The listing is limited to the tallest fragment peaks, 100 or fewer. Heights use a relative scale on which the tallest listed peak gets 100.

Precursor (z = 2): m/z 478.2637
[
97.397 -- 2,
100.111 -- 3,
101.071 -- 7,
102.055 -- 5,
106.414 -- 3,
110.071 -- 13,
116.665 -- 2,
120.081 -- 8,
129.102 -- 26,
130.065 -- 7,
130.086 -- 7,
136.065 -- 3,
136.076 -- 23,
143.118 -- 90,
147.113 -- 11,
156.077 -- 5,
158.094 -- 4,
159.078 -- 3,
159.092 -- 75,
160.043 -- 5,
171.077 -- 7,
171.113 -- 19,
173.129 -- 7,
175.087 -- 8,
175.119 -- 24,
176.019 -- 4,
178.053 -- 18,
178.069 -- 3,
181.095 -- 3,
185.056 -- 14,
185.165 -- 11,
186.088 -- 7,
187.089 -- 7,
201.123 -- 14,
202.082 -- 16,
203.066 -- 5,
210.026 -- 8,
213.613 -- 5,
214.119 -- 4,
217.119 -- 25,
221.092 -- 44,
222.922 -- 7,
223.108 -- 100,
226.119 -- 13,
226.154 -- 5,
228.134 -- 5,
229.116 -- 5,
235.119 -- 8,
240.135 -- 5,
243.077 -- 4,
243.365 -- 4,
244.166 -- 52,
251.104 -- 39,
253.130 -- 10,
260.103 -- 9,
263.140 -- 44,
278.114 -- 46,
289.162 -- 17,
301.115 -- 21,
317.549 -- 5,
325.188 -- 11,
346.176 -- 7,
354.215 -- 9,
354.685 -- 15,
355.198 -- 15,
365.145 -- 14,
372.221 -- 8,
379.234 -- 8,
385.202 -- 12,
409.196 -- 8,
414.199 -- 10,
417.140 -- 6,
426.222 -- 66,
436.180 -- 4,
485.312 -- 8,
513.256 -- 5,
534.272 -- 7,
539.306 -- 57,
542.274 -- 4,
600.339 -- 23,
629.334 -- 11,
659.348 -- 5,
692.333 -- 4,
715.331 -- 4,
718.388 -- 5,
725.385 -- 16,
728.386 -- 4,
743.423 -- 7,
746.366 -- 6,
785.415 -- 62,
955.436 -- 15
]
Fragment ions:
y1 147.113
y2 244.166
y3 372.221
y4 485.312
y5 600.339
y6 728.386
y7 785.415
b2 171.113
b3 228.134
y1-H2O 129.102
y1-NH3 130.086
y2-H2O 226.154
y3-H2O 354.215
y3-NH3 355.198
a2 143.118
int(GQD) 301.115
int(IGQD) 414.199
Q immonium 101.071
Assignment: GIGQDIQPK (prob. 0.99)
Modified residues: none | Precursor error: -0.6 ppm | Matched intensity: 27% | Backbone bonds with an ion: 7 of 8 | Protein: Large ribosomal subunit protein eL8 (Rpl7a, P12970) | Species: Mus musculus | Measured neutral mass: 954.513 Da | Cleavage: one end was not made by the enzyme | Order not shown by the fragments: G1-I2

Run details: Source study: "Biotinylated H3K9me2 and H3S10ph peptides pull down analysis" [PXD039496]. Taxon: Mus musculus. Mouse spermatogonial stem cells were differentiated in vitro for 48 h by co-culture with testicular somatic cells, and lysates were used for pull-down with biotinylated histone H3 peptides. Unmodified H3, H3K9me2 and H3S10ph peptide baits (three replicates each) were compared to identify modification-specific binding proteins. Conditions of this sample: strain: EGFP-SSC cell line; material: spermatogonial stem cell lysate; treatment: H3S10ph peptide bait; time: 48 h differentiation co-culture; extract: biotin-streptavidin peptide pull-down, on-bead digest. Cleavage enzyme: trypsin. Run on Orbitrap Fusion Lumos. Where isotope peaks gave a fragment's charge, it was converted to its singly charged m/z.